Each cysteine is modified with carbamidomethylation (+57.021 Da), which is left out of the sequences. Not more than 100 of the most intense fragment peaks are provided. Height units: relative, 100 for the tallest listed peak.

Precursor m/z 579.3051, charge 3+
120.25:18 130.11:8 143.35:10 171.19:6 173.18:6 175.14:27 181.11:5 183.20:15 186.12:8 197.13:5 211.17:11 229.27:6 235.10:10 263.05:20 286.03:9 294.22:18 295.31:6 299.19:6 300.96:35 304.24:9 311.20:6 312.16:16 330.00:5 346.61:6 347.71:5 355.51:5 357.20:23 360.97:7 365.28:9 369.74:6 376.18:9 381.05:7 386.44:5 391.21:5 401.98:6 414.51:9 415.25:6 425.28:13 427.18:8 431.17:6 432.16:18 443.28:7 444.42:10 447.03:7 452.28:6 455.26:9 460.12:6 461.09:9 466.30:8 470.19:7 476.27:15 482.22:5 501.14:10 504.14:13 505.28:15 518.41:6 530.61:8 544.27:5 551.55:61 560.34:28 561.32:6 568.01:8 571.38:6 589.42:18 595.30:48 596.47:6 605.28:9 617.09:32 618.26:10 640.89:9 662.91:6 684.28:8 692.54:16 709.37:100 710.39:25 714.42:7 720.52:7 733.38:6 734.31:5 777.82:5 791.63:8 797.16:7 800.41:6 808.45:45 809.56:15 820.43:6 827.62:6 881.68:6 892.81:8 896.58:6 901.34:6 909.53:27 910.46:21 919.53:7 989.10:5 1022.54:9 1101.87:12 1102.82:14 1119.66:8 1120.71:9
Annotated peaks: 709.37 y5; 551.55 y9-H2O^2+; 595.30 y4; 808.45 y6; 617.09 y10^2+; 560.34 y9^2+; 175.14 y1; 909.53 y7; 710.39 y5 iso1; 357.20 b4; 120.25 immonium F; 432.16 y3; 505.28 b10-H2O^2+; 476.27 a5; 809.56 y6 iso1; 504.14 b5; 414.51 b8^2+; 1022.54 y8; 455.26 y7^2+; 304.24 y2; 1119.66 y9; 714.42 b7; 571.38 b11^2+; 827.62 b8; 415.25 y3-NH3; 596.47 y4 iso1
Candidates:
  AGIDFLPLTVNYQER (confidence 99%)
Chemical formula: C79H122N20O24
Calculated mass: 1734.8941 Da
Matched intensity: 48%
Order not shown by the fragments: A1-D4

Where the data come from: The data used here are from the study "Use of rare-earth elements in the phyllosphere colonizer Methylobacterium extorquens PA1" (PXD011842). The sample was sourced from Methylorubrum extorquens PA1. Experimental condition: strain: PA1; material: bacterial cells. Proteins were cut into peptides with trypsin. Spectra from Orbitrap Fusion, fragmentation method HCD. The fragment scans are low resolution (about ±0.5 m/z).